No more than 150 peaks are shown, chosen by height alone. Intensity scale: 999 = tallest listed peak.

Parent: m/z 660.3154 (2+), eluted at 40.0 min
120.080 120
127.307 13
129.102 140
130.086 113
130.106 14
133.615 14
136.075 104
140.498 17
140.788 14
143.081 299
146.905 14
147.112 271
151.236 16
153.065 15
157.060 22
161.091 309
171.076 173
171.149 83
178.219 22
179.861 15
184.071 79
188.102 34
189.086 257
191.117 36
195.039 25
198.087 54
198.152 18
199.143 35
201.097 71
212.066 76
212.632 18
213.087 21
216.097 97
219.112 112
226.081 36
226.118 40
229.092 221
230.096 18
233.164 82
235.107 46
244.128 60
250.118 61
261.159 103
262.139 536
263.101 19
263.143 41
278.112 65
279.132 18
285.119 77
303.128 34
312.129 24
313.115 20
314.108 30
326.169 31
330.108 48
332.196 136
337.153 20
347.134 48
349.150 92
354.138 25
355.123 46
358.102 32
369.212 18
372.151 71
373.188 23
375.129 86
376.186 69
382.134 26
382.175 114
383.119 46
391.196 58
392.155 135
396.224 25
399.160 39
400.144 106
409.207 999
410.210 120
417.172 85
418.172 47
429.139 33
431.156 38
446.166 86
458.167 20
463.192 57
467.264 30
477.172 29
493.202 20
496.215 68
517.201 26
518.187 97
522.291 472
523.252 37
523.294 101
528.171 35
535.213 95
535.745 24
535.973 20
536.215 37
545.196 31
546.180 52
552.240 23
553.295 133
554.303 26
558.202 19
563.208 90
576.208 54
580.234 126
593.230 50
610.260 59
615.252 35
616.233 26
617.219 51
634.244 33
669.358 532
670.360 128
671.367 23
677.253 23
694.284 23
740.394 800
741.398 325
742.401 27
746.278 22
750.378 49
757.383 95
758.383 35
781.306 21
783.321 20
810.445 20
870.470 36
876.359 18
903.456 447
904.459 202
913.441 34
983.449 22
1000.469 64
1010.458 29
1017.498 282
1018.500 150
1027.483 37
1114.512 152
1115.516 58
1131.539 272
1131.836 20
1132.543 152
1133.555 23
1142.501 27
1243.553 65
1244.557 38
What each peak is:
ion	m/z
immonium F	120.080
y1-H2O	129.102
y1-NH3	130.086
y1-H2O M+1	130.106
immonium Y	136.075
y1	147.112
a2	161.091
b2-H2O	171.076
internal TN-CO	188.102
b2	189.086
internal AF-CO	191.117
internal TN-H2O	198.087
internal NN-CO	201.097
internal TN	216.097
internal AF	219.112
internal NN	229.092
internal NN M+1	230.096
internal FI-CO	233.164
internal YA	235.107
y2-H2O	244.128
internal NY-CO	250.118
internal FI	261.159
y2	262.139
internal FD	263.101
y2 M+1	263.143
internal NY	278.112
b3-H2O	285.119
b3	303.128
internal AFI	332.196
internal NYA	349.150
internal IFD	376.186
internal YAF	382.175
y3-H2O	391.196
internal NNY	392.155
b4-H2O	399.160
b4-NH3	400.144
y3	409.207
y3 M+1	410.210
b4	417.172
b4 M+1	418.172
internal NNYA	463.192
internal TNNY	493.202
internal NYAF	496.215
y4	522.291
internal FIFD	523.252
y4 M+1	523.294
a5	552.240
b5-NH3	563.208
b5	580.234
b6-NH3	634.244
y5	669.358
y5 M+1	670.360
y5 M+2	671.367
y6	740.394
y6 M+1	741.398
y6 M+2	742.401
b7-NH3	781.306
y7	903.456
y7 M+1	904.459
y8-NH3	1000.469
y8	1017.498
y8 M+1	1018.500
y9-NH3	1114.512
y9-NH3 M+1	1115.516
y9	1131.539
y9 M+1	1132.543
y9 M+2	1133.555
Sequence: STNNYAFIFDK, probability 99%
Share of listed intensity explained: 75%
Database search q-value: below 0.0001
Observed mass: 1318.616 Da
Order taken from the database: S1-T2

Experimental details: The sample was prepared from Flavobacterium johnsoniae UW101. Sample conditions: strain: UW101; extract: SDS-PAGE gel bands, trypsin digest. Proteolytic enzyme: trypsin. The spectra were recorded on Orbitrap Fusion Lumos.